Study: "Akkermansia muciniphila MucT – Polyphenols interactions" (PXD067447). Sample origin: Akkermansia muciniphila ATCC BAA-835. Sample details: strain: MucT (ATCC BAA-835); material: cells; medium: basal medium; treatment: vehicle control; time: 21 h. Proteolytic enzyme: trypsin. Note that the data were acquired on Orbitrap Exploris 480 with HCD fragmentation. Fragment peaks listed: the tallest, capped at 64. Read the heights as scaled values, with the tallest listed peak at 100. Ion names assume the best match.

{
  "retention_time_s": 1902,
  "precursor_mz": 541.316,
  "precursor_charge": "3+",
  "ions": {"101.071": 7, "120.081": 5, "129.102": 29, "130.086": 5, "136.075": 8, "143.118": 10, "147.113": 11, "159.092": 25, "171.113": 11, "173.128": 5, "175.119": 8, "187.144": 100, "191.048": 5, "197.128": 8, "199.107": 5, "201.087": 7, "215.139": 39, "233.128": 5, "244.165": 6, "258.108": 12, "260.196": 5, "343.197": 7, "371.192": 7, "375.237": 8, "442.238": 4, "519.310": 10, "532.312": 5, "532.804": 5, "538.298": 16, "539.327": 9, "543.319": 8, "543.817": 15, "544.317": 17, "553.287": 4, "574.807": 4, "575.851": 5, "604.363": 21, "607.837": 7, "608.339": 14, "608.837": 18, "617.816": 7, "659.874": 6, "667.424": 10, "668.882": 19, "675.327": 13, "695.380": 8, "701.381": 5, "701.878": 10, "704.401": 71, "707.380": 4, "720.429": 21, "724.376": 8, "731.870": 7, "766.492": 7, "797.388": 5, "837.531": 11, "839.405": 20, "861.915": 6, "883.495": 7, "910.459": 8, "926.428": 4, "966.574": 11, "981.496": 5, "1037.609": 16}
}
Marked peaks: y(1) +K 147.113, y(2) +I 260.196, y(5) +HAA 539.327, y(6) +K 667.424, y(7) +V 766.492, y(8) +A 837.531, y(9) +E 966.574, y(10) +A 1037.609, y(10)^2+ 519.310, y(11)^2+ +L 575.851, y(12)^2+ +G 604.363, y(13)^2+ +E 668.882, y(14)^2+ +A 704.401, b(2) +TL 215.139, y(1)-18 129.102, y(1)-17 130.086, y(7)-17^2+ 375.237, y(13)-18^2+ 659.874, b(2)-18 197.128, a(2) 187.144, internal GL-28 143.118, internal GL 171.113, internal AE 201.087, internal AEG 258.108, internal LAEG 371.192
Best candidate: TLAEGLAEAVKHAAIK (confidence 0.99)
Calculated monoisotopic mass: 1620.9199 Da
Bonds covered: 12 of 15
Source protein: 3-dehydroquinate synthase (aroB, B2URF8)
Location: 178-193
Measured neutral mass: 1620.926 Da